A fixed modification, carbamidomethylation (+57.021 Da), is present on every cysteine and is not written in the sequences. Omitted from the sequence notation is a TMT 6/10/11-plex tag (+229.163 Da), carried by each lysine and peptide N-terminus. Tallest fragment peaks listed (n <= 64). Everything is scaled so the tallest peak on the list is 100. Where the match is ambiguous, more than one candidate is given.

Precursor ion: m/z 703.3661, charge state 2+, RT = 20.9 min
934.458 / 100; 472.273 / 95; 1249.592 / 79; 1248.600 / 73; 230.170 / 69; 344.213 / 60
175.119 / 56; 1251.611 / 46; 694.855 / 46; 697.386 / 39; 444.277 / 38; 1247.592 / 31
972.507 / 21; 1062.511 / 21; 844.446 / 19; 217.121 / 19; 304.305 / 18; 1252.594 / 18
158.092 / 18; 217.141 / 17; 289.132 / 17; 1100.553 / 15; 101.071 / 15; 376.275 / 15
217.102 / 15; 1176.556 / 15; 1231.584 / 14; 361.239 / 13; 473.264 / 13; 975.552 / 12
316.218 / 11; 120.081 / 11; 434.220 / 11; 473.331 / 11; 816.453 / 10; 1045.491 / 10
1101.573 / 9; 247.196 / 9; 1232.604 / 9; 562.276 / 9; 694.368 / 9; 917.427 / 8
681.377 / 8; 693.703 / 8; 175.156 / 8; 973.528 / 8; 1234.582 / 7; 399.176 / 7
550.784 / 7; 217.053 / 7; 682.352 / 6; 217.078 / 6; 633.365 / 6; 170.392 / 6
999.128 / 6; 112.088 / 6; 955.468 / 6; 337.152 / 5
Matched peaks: {"101.071": "immonium Q", "112.088": "immonium R-NH3", "120.081": "immonium F", "158.092": "y1-NH3", "175.119": "y1", "230.170": "whole tag", "289.132": "y2-NH3", "316.218": "a1", "344.213": "b1", "434.220": "y3", "444.277": "a2", "472.273": "b2", "562.276": "y4", "694.368": "parent-H2O^2+", "694.855": "parent-NH3^2+", "697.386": "b4", "816.453": "a5", "844.446": "b5", "917.427": "y7-NH3", "934.458": "y7", "955.468": "b6-NH3", "972.507": "b6", "1045.491": "y8-NH3", "1062.511": "y8", "1100.553": "b7"}
Peptide call: NQPQFQQMR
Confidence in the match: secure, 99%
PTMs: only the fixed ones
Monoisotopic mass: 1404.7135 Da
Precursor mass error: +2.9 ppm
Explained intensity: 58%
Bonds covered: 7 of 8
From protein: UV excision repair protein RAD23 homolog B (Rad23b, Q4KMA2)
Taxon: Rattus norvegicus

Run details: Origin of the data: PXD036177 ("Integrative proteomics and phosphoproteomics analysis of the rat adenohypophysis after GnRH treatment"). The sample is from Rattus norvegicus. The sample: material: adenohypophysis; multiplexed conditions: negative control and GnRH (gonadorelin) treated. Protease: trypsin. Spectra were acquired by HCD fragmentation; the instrument was Q Exactive HF.